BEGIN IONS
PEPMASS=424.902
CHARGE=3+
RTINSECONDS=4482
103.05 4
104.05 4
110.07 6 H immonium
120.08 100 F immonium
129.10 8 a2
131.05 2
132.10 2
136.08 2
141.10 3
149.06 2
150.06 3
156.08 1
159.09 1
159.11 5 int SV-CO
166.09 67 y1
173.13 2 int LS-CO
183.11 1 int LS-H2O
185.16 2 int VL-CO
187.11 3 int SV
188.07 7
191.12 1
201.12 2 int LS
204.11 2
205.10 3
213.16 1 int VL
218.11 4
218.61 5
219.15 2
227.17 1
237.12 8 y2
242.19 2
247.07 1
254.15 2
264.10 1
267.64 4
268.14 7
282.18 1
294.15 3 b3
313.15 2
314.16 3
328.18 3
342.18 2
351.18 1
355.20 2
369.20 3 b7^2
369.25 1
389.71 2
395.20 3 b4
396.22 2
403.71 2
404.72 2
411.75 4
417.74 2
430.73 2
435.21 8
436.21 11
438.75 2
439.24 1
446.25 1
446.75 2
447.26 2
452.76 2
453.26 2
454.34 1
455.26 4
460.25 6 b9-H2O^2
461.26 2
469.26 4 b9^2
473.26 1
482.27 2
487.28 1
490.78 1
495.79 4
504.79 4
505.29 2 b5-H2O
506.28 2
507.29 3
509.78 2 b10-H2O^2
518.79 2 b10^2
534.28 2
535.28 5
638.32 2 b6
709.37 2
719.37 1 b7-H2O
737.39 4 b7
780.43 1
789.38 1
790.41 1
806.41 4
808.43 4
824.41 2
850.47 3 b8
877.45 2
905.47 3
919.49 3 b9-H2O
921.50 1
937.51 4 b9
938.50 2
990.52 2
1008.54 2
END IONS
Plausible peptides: {"VGHTKDVLSVAF": "99%"}
Calculated mass: 1271.6874 Da
Share of listed intensity explained: 57%
Taxon: Homo sapiens
Stretches of unproven order: V1-H3, K5-D6

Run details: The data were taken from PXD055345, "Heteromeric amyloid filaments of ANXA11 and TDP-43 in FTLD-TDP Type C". This sample is of Homo sapiens origin. Conditions of this sample: material: prefrontal cortex, sarkosyl-insoluble filament extract; clinical group: FTLD-TDP type C; extract: sarkosyl-insoluble, chymotrypsin digest; fraction: 1. Proteins were cut into peptides with chymotrypsin. Peptides were fragmented with HCD and the spectra were recorded on Q Exactive Plus.